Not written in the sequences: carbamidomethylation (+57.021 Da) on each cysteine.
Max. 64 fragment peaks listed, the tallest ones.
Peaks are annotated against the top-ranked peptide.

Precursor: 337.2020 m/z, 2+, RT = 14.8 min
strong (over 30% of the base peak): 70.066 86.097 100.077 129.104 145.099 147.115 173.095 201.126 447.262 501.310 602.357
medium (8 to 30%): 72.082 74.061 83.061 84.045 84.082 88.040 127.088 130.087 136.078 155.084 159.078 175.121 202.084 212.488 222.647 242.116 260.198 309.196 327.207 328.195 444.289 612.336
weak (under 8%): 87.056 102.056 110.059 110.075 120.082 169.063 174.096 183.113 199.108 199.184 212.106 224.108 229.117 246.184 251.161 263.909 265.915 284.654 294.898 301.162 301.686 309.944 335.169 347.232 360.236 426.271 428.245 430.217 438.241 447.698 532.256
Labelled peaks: 147.115 (y1), 260.198 (y2), 347.232 (y3), 444.289 (y4), 222.647 (y4²⁺), 501.310 (y5), 251.161 (y5²⁺), 602.357 (y6), 301.686 (y6²⁺), 173.095 (b2), 129.104 (y1-H2O), 130.087 (y1-NH3), 426.271 (y4-H2O), 155.084 (b2-H2O), 212.106 (b3-H2O), 145.099 (a2), 328.195 (precursor-H2O²⁺), 159.078 (int(TG)), 183.113 (int(SI-H2O)), 201.126 (int(SI)), 242.116 (int(GPS)), 70.066 (P immonium), 74.061 (T immonium), 84.082 (K-NH3 immonium), 86.097 (L/I immonium), 174.096 (b2 13C)
Best hit: ATGPSIK
Confidence: confident, 99%
Chemical formula: C29H52N8O10
Share of listed intensity explained: 66%
Cleavages seen: 6 of 6
Protein: Small ribosomal subunit protein RACK1 (RACK1, P63244)
Protein positions: 251-257
Taxon: Homo sapiens
Observed mass: 672.389 Da
Specificity: one end was not made by the enzyme
Order not shown by the fragments: none

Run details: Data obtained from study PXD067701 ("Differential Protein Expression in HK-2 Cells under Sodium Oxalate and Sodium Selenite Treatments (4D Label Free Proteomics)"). Origin (species): Homo sapiens. Conditions of this sample: strain: HK-2; material: cells. Enzyme: trypsin. Note that the data were acquired on Q Exactive with HCD fragmentation.